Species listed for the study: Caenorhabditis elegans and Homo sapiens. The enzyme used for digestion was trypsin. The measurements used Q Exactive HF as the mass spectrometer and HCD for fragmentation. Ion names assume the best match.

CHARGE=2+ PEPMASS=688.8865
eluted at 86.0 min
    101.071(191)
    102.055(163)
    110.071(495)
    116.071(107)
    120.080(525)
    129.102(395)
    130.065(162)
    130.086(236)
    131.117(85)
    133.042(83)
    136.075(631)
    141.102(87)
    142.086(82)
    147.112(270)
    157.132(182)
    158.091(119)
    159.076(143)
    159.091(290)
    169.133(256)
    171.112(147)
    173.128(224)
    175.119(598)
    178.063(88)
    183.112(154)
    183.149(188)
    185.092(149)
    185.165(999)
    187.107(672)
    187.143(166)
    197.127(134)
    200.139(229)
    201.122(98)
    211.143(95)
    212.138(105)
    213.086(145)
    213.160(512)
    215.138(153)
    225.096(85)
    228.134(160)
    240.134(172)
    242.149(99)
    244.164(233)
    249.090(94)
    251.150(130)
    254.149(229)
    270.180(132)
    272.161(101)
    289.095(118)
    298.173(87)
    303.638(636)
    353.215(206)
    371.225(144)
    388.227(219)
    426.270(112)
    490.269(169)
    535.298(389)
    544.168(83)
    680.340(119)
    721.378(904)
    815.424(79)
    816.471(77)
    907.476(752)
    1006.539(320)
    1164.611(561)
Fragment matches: y1 +R = 175.119, y3 +NV = 388.227, y4 +F = 535.298, y5 +W = 721.378, y6 +K(cm) = 907.476, y7 +V = 1006.539, y9 +GT = 1164.611, b2 +VL = 213.160, b3 +G = 270.180, b4 +T = 371.225, y1-NH3 = 158.091, b4-H2O = 353.215, a2 = 185.165, GT internal = 159.076, LG internal = 171.112, TV-CO internal = 173.128, TV-H2O internal = 183.112, TV internal = 201.122, LGT-H2O internal = 254.149, LGT internal = 272.161, F immonium = 120.080, W immonium = 159.091
Call: VLGTVK(cm)WFNVR
Probability correct: 75%